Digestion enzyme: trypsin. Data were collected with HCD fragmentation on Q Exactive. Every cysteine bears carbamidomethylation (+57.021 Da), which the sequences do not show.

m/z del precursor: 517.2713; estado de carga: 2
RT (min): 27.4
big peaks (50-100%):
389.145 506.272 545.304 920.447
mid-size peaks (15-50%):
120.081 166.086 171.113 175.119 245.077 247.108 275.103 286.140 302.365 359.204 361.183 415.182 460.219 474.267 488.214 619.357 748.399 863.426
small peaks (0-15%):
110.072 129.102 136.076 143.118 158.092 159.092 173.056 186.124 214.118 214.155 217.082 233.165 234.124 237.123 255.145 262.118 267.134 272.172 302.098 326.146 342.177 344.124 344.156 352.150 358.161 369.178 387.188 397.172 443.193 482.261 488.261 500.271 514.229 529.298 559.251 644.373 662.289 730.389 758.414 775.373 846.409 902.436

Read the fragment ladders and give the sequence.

At charge 2+, a precursor m/z of 517.2713 gives a neutral mass of 1032.528 Da.

y ladder, starting at 19.018 for water plus a proton, read from the C-terminus:
y1 175.119: +156.101 = R
y2 272.172: +97.053 = P
y3 359.204: +87.032 = S
y4 506.272: +147.068 = F
y5 619.357: +113.085 = L/I
y6 748.399: +129.042 = E
y7 863.426: +115.027 = D
y8 920.447: +57.021 = G
Gap from the last y ion to MH+: 113.09 = L/I

b ions, from the N-terminus, starting at a proton (1.007):
b2 171.113: +170.106 = maybe A + V, or G + L/I; order not shown
b3 286.140: +115.027 = D
b4 415.182: +129.042 = E

The peptide LGDEIFSPR is the match, with a theoretical mass of 1032.524 Da. These steps cannot tell L from I.

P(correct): 99%
Annotated peaks:
mz,ion
120.081,Imm-F
143.118,a2
158.092,y1-NH3
171.113,b2
173.056,internal GD
175.119,y1
217.082,internal DE-CO
245.077,internal DE
255.145,y2-NH3
272.172,y2
286.140,b3
302.098,internal GDE
342.177,y3-NH3
358.161,internal DEI
359.204,y3
387.188,a4
397.172,b4-H2O
415.182,b4
488.261,y4-H2O
506.272,y4
619.357,y5
730.389,y6-H2O
748.399,y6
863.426,y7
902.436,y8-H2O
920.447,y8